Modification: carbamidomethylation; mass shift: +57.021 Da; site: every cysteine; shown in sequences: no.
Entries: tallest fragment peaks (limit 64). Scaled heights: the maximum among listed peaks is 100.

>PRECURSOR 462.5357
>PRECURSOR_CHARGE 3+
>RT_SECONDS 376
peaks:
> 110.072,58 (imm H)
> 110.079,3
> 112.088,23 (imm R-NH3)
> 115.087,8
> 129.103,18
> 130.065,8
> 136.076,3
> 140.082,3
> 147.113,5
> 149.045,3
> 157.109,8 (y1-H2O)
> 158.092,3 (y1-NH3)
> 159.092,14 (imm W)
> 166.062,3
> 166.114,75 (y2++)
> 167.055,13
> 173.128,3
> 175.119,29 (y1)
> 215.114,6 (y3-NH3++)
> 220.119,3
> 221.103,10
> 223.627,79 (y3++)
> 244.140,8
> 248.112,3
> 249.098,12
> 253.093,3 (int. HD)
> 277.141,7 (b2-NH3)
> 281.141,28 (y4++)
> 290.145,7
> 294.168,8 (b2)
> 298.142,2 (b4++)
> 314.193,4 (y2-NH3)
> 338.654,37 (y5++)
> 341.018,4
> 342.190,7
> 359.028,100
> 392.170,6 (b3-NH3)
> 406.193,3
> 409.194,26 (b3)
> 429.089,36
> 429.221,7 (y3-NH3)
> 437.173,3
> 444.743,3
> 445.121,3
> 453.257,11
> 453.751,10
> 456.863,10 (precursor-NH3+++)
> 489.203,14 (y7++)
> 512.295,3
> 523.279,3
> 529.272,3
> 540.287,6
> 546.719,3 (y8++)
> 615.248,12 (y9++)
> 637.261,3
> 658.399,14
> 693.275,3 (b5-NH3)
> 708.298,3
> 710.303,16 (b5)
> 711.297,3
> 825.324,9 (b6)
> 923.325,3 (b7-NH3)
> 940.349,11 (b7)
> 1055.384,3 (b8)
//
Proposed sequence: RHDWDDDDRR - almost certain, 99%
Mods: none; Molecular formula: C55H80N22O21; Calculated mass: 1384.5868 Da; Share of listed intensity explained: 61%; Bond coverage: 9 of 9; Protein: Lipoprotein (MXAN_6421, Q1CYH8); Location: 110-119; Taxon: Myxococcus xanthus; Order not fixed by the main ion series: none

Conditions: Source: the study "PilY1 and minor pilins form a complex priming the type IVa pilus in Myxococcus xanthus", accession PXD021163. The sample originates from Myxococcus xanthus DK 1622. Recorded for this sample: strain: DK1622 derivative. The protease here was trypsin. For these measurements the instrument was Q Exactive.